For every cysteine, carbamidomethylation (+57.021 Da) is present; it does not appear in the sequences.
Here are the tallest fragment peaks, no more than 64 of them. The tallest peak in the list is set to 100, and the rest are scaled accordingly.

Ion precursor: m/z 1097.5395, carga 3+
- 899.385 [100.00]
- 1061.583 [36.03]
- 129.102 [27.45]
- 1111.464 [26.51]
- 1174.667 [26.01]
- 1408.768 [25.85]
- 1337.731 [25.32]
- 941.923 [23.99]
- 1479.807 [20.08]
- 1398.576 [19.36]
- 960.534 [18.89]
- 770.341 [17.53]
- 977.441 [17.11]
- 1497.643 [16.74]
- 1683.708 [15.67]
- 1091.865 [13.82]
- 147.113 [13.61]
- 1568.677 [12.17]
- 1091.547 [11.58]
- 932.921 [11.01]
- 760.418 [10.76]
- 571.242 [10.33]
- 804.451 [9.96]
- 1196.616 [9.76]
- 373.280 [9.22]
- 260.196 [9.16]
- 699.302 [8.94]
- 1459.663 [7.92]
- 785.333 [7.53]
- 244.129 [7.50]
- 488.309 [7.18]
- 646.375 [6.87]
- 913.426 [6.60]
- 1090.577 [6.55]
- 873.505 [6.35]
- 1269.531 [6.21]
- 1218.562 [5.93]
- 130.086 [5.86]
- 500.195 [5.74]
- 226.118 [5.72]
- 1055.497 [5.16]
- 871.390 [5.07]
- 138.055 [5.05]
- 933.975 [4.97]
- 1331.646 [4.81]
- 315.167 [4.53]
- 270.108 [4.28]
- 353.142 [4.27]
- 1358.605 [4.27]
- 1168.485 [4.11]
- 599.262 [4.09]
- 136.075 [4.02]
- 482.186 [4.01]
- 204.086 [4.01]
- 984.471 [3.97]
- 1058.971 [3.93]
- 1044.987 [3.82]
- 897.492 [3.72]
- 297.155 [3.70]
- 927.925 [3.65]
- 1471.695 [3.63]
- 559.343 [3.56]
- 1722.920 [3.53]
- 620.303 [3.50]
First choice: [Formyl]-QREEQAEPDGTEVADKAAYLTSLNSADLLK
Certainty: highly likely, 90%
Modified residues: formylation on the N-terminus
Theoretical neutral mass: 3289.5950 Da
Error: +0.5 ppm
Bonds covered: 25 of 29
Protein match: Myosin-4 (Myh4, Q5SX39)
Protein positions: 371-400
Species: Mus musculus
Neutral mass: 3289.597 Da
Assignments:
y1 147.113
y2 260.196
y3 373.280
y4 488.309
y5 559.343
y6 646.375
y7 760.418
y8 873.505
y9 960.534
y10 1061.583
y11 1174.667
y12 1337.731
y13 1408.768
y14 1479.807
y15²⁺ 804.451
y16 1722.920
y17²⁺ 897.492
y21²⁺ 1090.577
y23²⁺ 1196.616
b4 571.242
b5 699.302
b6 770.341
b7 899.385
b9 1111.464
b10 1168.485
b11 1269.531
b12 1398.576
b13 1497.643
b14 1568.677
b15 1683.708
b17²⁺ 941.923
b18²⁺ 977.441
b19²⁺ 1058.971
b27²⁺ 1459.663
y1-H2O 129.102
y1-NH3 130.086
b17-H2O²⁺ 932.921
a7 871.390
parent-NH3³⁺ 1091.865
int(DK) 244.129
int(PDG) 270.108
int(ADK) 315.167
int(PDGTE) 500.195
immonium Y 136.075

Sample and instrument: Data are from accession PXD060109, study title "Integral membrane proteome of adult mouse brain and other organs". This one is from Mus musculus. Sample conditions: genotype: wild type; material: skeletal muscle; extract: integral membrane fraction (carbonate-extracted); time: adult. The proteins had been digested by trypsin.